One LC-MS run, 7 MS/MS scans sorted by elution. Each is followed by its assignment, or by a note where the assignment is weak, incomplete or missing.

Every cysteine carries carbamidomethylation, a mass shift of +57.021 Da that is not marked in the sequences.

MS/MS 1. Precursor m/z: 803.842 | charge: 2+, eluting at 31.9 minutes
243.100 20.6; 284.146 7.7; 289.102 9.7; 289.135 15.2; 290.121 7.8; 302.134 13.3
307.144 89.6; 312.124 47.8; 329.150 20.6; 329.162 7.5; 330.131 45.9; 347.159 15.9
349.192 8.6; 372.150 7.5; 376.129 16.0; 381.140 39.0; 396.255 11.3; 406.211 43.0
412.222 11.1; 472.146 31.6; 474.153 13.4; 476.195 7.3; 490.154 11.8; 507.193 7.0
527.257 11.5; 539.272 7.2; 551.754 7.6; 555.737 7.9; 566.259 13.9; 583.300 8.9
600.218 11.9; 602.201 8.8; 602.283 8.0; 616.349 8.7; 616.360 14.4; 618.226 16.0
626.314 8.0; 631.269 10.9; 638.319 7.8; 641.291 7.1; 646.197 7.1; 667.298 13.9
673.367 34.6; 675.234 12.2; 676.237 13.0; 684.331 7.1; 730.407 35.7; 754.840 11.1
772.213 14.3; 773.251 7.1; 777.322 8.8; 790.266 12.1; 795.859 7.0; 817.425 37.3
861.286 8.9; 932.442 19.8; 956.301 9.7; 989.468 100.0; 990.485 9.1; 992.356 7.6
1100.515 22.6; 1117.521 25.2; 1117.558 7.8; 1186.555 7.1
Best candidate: (+27.99)-VDSCQGDSGGPLVCK 90%
Modifications: formylation on the N-terminus | Chemical formula: C63H103N19O26S2 | Monoisotopic mass: 1605.6763 Da
Fragment assignments: 243.100 is b2, 289.135 is y2-18, 290.121 is y2-17, 302.134 is a3, 307.144 is y2, 312.124 is b3-18, 330.131 is b3, 376.129 is int. SCQ, 406.211 is y3, 472.146 is b4-18, 490.154 is b4, 600.218 is b5-18, 616.349 is y5, 618.226 is b5, 673.367 is y6, 675.234 is b6, 773.251 is b7-17, 790.266 is b7, 817.425 is y8, 932.442 is y9, 989.468 is y10, 1100.515 is y11-17, 1117.521 is y11

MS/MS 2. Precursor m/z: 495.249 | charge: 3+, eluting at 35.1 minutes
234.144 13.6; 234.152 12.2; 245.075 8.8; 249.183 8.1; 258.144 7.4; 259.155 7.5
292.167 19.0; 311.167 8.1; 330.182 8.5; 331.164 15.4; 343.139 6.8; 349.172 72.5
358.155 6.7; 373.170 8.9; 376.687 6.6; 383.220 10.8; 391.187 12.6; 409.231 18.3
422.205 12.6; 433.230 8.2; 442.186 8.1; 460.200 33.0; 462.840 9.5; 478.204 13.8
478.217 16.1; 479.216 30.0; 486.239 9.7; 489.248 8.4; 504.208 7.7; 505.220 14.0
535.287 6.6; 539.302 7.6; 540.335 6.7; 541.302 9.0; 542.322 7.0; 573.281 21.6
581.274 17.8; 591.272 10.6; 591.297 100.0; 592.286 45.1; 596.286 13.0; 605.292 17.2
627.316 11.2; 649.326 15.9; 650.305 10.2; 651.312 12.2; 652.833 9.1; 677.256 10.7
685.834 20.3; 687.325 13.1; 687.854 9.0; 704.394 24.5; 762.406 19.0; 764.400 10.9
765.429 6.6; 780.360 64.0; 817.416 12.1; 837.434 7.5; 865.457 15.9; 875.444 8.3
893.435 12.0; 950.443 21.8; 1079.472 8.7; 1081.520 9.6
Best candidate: none found

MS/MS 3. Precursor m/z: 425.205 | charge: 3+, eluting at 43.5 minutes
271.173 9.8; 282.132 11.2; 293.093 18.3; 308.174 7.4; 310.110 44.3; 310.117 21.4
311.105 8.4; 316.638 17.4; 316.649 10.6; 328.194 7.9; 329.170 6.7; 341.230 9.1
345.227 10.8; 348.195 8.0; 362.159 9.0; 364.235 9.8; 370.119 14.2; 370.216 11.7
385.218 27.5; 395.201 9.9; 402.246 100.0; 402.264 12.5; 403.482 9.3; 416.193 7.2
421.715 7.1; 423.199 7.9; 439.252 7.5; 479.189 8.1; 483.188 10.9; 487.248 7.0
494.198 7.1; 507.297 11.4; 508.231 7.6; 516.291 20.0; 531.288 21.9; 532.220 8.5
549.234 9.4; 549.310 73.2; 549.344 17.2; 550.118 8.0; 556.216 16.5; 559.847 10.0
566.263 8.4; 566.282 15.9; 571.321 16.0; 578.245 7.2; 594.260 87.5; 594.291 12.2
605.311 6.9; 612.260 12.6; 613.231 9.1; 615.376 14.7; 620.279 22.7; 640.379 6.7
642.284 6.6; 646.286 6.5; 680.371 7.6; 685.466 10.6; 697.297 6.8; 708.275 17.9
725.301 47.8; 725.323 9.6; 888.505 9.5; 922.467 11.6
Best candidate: N(+0.98)GHIGNMFGGLR 95%
Modifications: deamidation on N1 | Chemical formula: C54H84N18O16S | Monoisotopic mass: 1272.6033 Da
Fragment assignments: 271.173 is y2-17, 293.093 is b3-17, 308.174 is int. GHI, 310.117 is b3, 328.194 is y3-17, 345.227 is y3, 385.218 is y4-17, 402.246 is y4, 416.193 is int. IGNM, 423.199 is b4, 549.310 is y5, 594.260 is b6, 708.275 is b7-17, 725.301 is b7

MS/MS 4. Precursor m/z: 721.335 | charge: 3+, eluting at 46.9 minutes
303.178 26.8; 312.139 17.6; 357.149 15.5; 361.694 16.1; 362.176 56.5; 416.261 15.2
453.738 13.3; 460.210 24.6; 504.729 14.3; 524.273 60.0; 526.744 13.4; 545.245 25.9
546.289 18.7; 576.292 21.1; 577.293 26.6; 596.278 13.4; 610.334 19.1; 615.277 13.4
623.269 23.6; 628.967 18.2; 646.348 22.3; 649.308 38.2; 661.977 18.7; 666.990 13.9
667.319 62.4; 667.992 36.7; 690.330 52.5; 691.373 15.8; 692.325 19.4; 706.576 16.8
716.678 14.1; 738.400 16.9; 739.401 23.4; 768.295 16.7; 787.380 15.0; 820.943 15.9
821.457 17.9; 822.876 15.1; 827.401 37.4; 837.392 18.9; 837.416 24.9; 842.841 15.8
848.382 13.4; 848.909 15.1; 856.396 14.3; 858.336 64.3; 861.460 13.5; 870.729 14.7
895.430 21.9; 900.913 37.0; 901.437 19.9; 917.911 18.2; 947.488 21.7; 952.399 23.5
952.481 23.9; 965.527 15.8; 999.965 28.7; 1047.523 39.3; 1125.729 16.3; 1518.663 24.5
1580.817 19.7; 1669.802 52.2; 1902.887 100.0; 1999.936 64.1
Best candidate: YPTMYSDKDQ(-17.03)IFNCIQR 65%
Fragment assignments: 303.178 is y2, 362.176 is b3, 416.261 is y3, 576.292 is y4, 690.330 is y5, 837.392 is y6, 858.336 is b7, 900.913 is y14^2+, 999.965 is y16^2+

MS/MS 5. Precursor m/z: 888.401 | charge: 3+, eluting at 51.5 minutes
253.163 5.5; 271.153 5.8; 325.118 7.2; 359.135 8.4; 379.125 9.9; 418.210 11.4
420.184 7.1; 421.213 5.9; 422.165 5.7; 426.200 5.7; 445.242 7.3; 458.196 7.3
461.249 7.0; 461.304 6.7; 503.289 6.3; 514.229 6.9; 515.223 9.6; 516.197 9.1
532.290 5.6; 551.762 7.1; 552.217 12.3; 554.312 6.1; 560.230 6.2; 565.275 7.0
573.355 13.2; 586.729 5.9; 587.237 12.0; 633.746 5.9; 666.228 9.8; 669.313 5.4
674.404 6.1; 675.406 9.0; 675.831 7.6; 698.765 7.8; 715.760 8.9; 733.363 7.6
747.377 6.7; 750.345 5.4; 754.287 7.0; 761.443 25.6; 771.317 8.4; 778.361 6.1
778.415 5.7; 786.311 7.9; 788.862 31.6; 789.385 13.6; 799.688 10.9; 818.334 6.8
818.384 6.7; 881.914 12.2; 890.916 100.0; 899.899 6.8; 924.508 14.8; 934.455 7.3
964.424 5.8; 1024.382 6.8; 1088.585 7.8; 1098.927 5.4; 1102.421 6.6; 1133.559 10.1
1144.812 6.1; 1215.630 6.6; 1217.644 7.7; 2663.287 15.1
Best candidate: N(+0.98)SGPTEEQEECSVGAYYSTVDVIK 80%
Fragment assignments: 458.196 is b5, 573.355 is y5, 587.237 is b6, 674.404 is y6, 761.443 is y7, 924.508 is y8, 1102.421 is b10, 1215.630 is y11

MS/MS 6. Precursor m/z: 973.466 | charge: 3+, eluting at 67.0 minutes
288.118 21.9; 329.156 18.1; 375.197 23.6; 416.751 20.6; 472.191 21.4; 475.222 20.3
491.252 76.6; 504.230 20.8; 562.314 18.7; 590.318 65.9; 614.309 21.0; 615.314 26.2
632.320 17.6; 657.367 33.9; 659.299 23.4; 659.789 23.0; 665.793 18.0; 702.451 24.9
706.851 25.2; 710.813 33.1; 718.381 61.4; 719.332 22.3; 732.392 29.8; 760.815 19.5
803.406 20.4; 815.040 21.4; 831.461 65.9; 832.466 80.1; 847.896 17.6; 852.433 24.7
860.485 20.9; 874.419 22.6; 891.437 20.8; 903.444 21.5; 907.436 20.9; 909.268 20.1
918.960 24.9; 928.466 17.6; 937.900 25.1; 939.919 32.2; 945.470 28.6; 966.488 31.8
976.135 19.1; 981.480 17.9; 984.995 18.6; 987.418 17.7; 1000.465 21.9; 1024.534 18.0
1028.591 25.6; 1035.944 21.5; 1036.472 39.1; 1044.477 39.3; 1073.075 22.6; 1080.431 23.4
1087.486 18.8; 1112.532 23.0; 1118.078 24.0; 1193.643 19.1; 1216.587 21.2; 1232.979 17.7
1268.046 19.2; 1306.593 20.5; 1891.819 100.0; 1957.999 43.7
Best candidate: none found

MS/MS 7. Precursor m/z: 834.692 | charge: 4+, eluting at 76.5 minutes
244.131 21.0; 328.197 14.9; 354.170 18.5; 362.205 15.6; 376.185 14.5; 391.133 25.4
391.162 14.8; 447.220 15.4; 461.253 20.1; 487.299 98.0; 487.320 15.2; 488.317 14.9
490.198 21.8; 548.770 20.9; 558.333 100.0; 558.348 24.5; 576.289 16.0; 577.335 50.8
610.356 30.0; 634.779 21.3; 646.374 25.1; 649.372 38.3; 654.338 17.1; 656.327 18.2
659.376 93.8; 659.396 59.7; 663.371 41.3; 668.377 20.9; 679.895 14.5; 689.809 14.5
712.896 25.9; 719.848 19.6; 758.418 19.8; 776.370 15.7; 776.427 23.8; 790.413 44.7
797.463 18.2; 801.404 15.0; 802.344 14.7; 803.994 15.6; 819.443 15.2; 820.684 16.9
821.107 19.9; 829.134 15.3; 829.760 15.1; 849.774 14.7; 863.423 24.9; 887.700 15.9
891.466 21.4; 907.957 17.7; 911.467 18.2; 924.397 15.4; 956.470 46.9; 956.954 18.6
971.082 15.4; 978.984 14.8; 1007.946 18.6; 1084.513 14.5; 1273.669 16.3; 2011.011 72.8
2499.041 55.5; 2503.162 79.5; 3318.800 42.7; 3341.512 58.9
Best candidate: unassigned

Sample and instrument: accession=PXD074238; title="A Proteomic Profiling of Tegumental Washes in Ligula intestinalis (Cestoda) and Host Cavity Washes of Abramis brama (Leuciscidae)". Conditions of this sample: extract: PBS wash with protease inhibitors. Proteins were proteolysed with trypsin. Tandem mass spectra were obtained on timsTOF Pro.